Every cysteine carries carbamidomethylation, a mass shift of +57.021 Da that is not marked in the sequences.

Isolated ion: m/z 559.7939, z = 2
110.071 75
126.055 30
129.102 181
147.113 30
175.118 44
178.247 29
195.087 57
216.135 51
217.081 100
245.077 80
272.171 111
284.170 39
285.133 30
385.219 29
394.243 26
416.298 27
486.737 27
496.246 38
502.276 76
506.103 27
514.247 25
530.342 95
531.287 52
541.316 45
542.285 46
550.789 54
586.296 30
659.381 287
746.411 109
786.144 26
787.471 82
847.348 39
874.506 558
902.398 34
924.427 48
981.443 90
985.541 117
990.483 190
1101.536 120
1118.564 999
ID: DESKENIRK, probability 99%
Molecular formula: C45H79N15O18
Calculated mass: 1117.5728 Da
Share of listed intensity explained: 42%
Backbone bonds with an ion: 7 of 8
Peak identities: 129.102 -> y1-18; 147.113 -> y1; 217.081 -> a2; 245.077 -> b2; 394.243 -> y6^2+; 416.298 -> y3; 486.737 -> b8^2+; 502.276 -> y8^2+; 530.342 -> y4; 550.789 -> precursor-18^2+; 659.381 -> y5; 787.471 -> y6; 874.506 -> y7; 985.541 -> y8-18

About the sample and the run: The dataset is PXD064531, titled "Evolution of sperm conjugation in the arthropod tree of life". Conditions of this sample: organism: Cuerna striata; material: spermatostyles (pooled from several males); extract: SDS-PAGE gel slice, in-gel tryptic digest; fraction: gel slice 3. Peptides were produced with trypsin as the protease. The experiment used Orbitrap Fusion Lumos as its mass spectrometer.